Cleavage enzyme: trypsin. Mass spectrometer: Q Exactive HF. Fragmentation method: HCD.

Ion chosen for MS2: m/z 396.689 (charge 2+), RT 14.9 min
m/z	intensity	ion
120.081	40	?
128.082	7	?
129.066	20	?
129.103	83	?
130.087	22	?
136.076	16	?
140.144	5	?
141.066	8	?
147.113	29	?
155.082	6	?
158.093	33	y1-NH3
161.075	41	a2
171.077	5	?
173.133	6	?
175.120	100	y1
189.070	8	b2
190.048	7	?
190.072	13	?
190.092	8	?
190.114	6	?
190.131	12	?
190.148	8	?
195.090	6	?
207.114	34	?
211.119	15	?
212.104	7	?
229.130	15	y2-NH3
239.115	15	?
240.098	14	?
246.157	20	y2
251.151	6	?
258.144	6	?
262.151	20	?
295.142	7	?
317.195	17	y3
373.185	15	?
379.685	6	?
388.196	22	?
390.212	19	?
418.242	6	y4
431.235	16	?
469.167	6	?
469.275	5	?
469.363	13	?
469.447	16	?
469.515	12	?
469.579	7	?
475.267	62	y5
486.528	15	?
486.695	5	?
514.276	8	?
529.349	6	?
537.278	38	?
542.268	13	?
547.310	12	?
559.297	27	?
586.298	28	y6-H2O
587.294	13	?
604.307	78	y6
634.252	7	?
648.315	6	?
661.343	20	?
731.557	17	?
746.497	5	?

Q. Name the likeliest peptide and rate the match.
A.
1. GMEGTAAR 0.99

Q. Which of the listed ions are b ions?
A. b2.

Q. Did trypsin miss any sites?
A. None.